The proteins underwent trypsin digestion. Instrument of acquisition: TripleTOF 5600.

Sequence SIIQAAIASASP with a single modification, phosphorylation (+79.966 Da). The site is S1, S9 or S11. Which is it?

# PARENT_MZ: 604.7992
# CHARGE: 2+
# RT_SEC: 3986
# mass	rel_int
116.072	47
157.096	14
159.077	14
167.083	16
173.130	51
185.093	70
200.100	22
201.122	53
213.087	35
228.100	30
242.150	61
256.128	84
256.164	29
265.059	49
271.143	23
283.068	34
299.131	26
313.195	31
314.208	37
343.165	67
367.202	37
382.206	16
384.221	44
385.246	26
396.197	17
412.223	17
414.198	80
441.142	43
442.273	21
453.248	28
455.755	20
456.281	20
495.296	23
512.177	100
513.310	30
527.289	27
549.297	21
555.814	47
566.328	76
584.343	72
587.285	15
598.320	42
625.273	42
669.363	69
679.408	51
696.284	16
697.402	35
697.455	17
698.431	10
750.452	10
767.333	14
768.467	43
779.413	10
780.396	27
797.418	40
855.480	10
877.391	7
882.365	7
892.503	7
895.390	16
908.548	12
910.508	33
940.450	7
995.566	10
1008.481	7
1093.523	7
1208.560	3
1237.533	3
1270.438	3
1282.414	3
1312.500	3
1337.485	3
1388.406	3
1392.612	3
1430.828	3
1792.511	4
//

The modification resides on S11; written in full, SIIQAAIASAS(ph)P. For y2 at 283.068 and b9 at 855.480, S11 gives a match and placement on S9 gives none. The ion evidence from b2 at 201.122, y5 at 512.177 and b6 at 584.343 matches a modified S11 and not a modification on S1.

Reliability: near certain
Fragment matches: 512.177 -> y5; 256.128 -> y3-H3PO4; 414.198 -> y5-H3PO4; 566.328 -> b6-H2O; 584.343 -> b6; 185.093 -> y2-H3PO4; 669.363 -> y8-H3PO4; 343.165 -> y4-H3PO4; 242.150 -> IQ internal; 201.122 -> b2; 173.130 -> a2; 679.408 -> b7-H2O; 265.059 -> y2-H2O; 116.072 -> y1; 555.814 -> p-H3PO4^2; 768.467 -> b8; 441.142 -> y4; 598.320 -> y7-H3PO4; 797.418 -> y9-H3PO4; 314.208 -> b3; 283.068 -> y2; 910.508 -> y10-H3PO4; 513.310 -> b5; 256.164 -> AAI internal; 527.289 -> y6-H3PO4; 495.296 -> b5-H2O; 271.143 -> QAA internal; 442.273 -> b4; 696.284 -> y7; 895.390 -> y9; 159.077 -> AS internal; 767.333 -> y8; 750.452 -> b8-H2O; 855.480 -> b9; 995.566 -> b11-H3PO4; 877.391 -> y9-H2O; 1008.481 -> y10; 1093.523 -> b11